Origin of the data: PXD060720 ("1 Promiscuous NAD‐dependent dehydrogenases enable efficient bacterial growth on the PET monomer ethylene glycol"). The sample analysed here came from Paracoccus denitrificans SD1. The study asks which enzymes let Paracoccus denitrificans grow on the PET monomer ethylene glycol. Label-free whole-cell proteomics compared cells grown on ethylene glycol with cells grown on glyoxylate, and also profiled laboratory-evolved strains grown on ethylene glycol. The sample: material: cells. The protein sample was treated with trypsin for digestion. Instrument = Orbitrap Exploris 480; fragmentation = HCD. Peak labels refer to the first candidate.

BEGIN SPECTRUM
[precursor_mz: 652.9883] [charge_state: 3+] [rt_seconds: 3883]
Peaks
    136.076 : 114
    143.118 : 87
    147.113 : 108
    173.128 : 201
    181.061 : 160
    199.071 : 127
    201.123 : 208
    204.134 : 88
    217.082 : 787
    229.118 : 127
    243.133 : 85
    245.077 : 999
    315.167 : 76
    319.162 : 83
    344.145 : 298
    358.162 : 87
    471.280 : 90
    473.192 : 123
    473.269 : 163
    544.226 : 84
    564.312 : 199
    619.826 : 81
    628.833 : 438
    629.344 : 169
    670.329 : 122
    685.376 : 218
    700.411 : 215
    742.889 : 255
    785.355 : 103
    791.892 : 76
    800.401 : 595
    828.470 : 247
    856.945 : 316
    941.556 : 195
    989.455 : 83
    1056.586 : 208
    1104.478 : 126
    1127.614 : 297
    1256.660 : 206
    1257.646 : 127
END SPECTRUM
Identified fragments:
ion	m/z
y1	147.11
y4	473.27
y6	700.41
y7	828.47
y8	941.56
y8++	471.28
y9	1056.59
y10	1127.61
y10++	564.31
y11	1256.66
y11++	628.83
y12++	685.38
y13++	742.89
y14++	800.40
y15++	856.95
b2	245.08
b3	358.16
b4	473.19
y11-H2O++	619.83
y14-NH3++	791.89
a2	217.08
int. ID-CO	201.12
int. ID	229.12
int. EI	243.13
int. IDD	344.15
ID: DEIDDIEADLQARPQTK
Confidence: 99%
Modifications: none
Calculated monoisotopic mass: 1955.9436 Da
Precursor mass error: -0.3 ppm
Matched intensity: 79%
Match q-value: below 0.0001
Species: Paracoccus denitrificans
Observed mass: 1955.943 Da
Order taken from the database: D1-E2, A12-R13, P14-T16